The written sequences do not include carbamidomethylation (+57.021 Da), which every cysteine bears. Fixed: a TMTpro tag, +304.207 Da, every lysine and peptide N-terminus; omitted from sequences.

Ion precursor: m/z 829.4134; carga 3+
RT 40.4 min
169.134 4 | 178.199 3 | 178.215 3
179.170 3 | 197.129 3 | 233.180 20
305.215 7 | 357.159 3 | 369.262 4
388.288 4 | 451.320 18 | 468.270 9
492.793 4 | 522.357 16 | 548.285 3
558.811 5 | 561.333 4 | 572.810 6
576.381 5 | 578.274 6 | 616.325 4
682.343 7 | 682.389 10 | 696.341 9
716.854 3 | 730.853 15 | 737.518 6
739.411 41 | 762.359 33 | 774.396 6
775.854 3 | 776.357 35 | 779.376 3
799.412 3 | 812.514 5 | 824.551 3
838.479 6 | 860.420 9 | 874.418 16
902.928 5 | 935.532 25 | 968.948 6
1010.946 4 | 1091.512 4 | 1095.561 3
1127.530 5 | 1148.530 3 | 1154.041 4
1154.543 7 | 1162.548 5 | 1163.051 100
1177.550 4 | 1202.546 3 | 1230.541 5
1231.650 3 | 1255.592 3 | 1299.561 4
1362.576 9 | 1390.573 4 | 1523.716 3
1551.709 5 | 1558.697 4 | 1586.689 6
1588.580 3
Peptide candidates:
1. KSCCSCCPVGCAK (secure, 99%)
Modified residues: only the fixed ones; Chemical formula: C82[13C]21H175N23[15N]6O30S5; Calculated monoisotopic mass: 2485.2190 Da; Precursor error: -0.2 ppm; Bonds covered: 12 of 12
Peak annotations: y1 451.320 | y2 522.357 | y3 682.389 | y4 739.411 | y5 838.479 | y6 935.532 | y6^2 468.270 | y7 1095.561 | y7^2 548.285 | y8 1255.592 | b1 737.518 | b1^2 369.262 | b2 824.551 | b3^2 492.793 | b4^2 572.810 | b5 1231.650 | b5^2 616.325 | b6^2 696.341 | b7 1551.709 | b7^2 776.357 | b9^2 874.418 | b10^2 902.928 | a7 1523.716 | int. PV-CO 169.134 | int. PV 197.129 | int. CPV 357.159 | cleaved tag 305.215

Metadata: The biological source of the sample is Mus musculus. The study tests whether alpha-lipoic acid (LA) mitigates copper overload in mouse 3T3-L1 preadipocytes lacking the copper transporter Atp7a, comparing it with the copper chelator bathocuproinedisulfonate (BCS). Wild type and Atp7a knockout cells were treated with or without LA or BCS for 10 days, and their proteomes were compared by TMT-labelled and DIA proteomics. The sample: strain: 3T3-L1; material: preadipocytes; method: TMTpro labelling, no fractionation. Proteins were cut into peptides with trypsin. Spectra were acquired by HCD fragmentation.